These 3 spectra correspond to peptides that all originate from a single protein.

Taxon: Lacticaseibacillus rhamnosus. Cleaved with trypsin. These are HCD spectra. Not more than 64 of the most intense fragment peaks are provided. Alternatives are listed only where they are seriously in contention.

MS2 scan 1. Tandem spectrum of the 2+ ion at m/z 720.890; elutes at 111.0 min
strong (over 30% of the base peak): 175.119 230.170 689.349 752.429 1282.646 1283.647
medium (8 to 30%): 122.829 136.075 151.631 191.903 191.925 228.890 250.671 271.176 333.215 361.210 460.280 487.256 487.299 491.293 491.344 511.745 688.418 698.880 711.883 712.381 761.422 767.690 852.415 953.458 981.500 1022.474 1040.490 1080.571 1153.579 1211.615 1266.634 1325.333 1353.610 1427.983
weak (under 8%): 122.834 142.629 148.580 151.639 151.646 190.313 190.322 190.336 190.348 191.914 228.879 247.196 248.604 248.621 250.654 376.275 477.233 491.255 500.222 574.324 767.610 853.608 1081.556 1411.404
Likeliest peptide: [TMT6plex]-MVNDYTSLIR, probability 0.99
Interpreted peaks:
mz,ion
175.119,y1
752.429,y6
981.500,y8
491.255,y8++
1080.571,y9
361.210,b1
460.280,b2
574.324,b3
689.349,b4
852.415,b5
953.458,b6
1040.490,b7
1153.579,b8
271.176,y2-NH3
1022.474,b7-H2O
333.215,a1
711.883,precursor-H2O++
712.381,precursor-NH3++
136.075,imm. Y
230.170,cleaved tag

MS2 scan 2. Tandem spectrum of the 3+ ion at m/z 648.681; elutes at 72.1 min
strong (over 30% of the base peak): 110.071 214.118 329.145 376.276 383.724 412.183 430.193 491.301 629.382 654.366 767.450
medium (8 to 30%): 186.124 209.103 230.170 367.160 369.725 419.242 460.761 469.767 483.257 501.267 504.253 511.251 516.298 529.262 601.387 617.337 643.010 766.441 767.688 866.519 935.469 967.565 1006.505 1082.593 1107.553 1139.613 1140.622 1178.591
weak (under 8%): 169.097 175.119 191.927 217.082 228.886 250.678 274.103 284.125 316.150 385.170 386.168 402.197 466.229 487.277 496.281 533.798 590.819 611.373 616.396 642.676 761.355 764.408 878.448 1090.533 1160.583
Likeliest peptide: [TMT6plex]-ANTLHATAGNFLSQNR, probability 0.99
Interpreted peaks:
mz,ion
175.119,y1
504.253,y4
617.337,y5
764.408,y6
878.448,y7
935.469,y8
1006.505,y9
1107.553,y10
1178.591,y11
516.298,b3
629.382,b4
766.441,b5
383.724,b5++
419.242,b6++
469.767,b7++
533.798,b9++
590.819,b10++
1090.533,y10-NH3
1160.583,y11-H2O
611.373,b4-H2O
460.761,b7-H2O++
496.281,b8-H2O++
601.387,a4
642.676,precursor-H2O+++
643.010,precursor-NH3+++
110.071,imm. H
230.170,cleaved tag

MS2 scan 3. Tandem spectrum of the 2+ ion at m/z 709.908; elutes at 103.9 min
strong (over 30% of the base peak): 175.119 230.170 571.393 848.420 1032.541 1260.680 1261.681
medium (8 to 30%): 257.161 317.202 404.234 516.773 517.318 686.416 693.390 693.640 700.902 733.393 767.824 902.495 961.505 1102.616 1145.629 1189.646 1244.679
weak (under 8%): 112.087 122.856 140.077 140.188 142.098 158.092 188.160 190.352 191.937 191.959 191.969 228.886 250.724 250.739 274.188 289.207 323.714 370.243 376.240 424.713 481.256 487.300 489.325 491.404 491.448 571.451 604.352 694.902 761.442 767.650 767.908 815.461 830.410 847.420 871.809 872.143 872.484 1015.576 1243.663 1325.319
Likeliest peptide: [TMT6plex]-SSISEDLAIVR, probability 0.99
Interpreted peaks:
mz,ion
175.119,y1
274.188,y2
571.393,y5
686.416,y6
815.461,y7
902.495,y8
1015.576,y9
1102.616,y10
317.202,b1
404.234,b2
517.318,b3
604.352,b4
733.393,b5
848.420,b6
961.505,b7
1032.541,b8
1145.629,b9
158.092,y1-NH3
257.161,y2-NH3
370.243,y3-NH3
830.410,b6-H2O
289.207,a1
376.240,a2
489.325,a3
700.902,precursor-H2O++
112.087,imm. R-NH3
230.170,cleaved tag

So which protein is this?
Pur operon repressor (purR, A0A7Y7QFK4).

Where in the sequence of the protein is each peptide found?
SSISEDLAIVR (38-48), MVNDYTSLIR (242-251), ANTLHATAGNFLSQNR (259-274).

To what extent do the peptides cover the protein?
In residues: 37 of 282, or 13%.